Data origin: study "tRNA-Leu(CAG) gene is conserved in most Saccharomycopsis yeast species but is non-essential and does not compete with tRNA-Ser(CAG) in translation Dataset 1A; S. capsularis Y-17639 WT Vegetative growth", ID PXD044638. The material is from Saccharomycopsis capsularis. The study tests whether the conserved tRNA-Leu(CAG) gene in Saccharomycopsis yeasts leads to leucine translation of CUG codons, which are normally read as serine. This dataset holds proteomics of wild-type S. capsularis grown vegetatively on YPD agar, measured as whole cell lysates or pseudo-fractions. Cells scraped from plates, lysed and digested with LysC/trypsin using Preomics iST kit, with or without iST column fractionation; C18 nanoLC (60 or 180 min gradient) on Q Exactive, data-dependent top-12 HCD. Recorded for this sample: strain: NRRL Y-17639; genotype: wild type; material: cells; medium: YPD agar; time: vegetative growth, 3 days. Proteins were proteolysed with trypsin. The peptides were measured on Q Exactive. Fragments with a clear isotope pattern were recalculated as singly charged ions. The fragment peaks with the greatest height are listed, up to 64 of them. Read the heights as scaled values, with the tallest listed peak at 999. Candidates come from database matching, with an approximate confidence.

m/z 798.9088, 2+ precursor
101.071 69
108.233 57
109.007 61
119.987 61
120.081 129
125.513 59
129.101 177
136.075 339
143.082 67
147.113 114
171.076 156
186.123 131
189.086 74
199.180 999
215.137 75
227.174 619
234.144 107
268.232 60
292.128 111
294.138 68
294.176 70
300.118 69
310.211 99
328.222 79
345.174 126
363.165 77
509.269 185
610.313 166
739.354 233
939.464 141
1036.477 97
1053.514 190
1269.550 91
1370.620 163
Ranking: unknown
Measured neutral mass: 1595.803 Da